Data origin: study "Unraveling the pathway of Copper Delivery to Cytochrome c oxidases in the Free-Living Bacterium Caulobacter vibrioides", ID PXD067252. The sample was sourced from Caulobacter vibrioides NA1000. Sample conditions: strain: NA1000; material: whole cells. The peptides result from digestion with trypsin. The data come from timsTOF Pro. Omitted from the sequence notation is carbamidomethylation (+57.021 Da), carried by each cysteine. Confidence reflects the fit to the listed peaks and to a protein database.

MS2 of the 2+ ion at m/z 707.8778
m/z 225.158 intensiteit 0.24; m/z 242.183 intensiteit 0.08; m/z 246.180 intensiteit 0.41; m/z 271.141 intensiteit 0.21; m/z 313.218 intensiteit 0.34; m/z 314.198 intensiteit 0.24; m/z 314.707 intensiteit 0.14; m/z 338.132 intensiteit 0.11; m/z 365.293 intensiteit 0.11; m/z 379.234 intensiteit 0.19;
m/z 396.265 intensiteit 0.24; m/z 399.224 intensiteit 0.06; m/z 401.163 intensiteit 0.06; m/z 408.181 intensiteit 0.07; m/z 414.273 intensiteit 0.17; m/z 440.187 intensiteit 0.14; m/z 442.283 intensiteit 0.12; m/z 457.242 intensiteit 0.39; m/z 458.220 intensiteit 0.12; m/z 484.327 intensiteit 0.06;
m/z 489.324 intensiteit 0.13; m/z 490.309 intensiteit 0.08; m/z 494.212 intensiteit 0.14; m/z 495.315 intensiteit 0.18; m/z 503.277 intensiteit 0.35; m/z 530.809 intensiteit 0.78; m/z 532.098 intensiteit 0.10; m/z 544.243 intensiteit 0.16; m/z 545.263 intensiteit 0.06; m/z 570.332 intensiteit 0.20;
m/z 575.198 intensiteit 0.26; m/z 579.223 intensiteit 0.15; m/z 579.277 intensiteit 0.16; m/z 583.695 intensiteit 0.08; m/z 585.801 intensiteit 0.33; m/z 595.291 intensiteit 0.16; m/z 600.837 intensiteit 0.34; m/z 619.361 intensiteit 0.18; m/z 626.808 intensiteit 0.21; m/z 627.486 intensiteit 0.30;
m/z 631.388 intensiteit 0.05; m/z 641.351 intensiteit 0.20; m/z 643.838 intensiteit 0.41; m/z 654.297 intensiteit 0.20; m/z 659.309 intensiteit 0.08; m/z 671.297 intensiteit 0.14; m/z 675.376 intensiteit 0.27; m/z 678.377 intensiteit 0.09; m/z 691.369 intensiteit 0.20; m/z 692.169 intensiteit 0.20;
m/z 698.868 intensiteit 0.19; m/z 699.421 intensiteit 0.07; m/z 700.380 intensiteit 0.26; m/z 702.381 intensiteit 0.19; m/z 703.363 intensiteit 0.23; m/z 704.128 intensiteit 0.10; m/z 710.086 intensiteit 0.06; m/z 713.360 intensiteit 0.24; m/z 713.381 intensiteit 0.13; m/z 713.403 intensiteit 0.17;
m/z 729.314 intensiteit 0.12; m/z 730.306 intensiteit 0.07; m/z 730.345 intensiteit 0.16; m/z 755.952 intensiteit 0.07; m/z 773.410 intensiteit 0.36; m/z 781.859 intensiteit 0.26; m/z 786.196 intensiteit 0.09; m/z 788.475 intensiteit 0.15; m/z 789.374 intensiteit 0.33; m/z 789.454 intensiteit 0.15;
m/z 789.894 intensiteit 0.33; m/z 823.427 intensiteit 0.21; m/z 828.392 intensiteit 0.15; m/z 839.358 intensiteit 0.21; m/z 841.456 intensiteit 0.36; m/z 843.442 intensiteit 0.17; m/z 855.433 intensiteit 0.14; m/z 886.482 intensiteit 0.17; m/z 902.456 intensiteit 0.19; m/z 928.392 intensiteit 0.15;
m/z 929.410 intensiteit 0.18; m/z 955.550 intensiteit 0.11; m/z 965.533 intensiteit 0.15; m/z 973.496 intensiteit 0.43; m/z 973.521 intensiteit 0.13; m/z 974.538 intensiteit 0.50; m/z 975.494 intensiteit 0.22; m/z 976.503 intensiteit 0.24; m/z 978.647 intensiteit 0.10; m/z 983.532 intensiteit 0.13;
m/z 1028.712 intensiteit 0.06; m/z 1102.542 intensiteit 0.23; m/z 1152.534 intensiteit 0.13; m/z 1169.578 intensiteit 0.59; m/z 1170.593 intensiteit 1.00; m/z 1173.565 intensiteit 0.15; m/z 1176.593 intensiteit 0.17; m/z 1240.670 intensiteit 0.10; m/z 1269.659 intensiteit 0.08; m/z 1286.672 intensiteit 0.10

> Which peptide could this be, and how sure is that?
KIAQ(+0.98)AEAQAAADVK (confidence 0.99)

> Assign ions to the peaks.
m/z 225.158: b2-17
m/z 242.183: b2
m/z 246.180: y2
m/z 271.141: AQA internal
m/z 313.218: b3
m/z 401.163: AQ(+0.98)AE internal
m/z 503.277: y5
m/z 643.838: y13^2
m/z 698.868: prec-18^2
m/z 702.381: y7
m/z 713.381: b7
m/z 773.410: y8
m/z 823.427: b8-18
m/z 841.456: b8
m/z 902.456: y9
m/z 973.496: y10
m/z 983.532: b10
m/z 1102.542: y11
m/z 1152.534: b12-17
m/z 1169.578: b12
m/z 1173.565: y12
m/z 1286.672: y13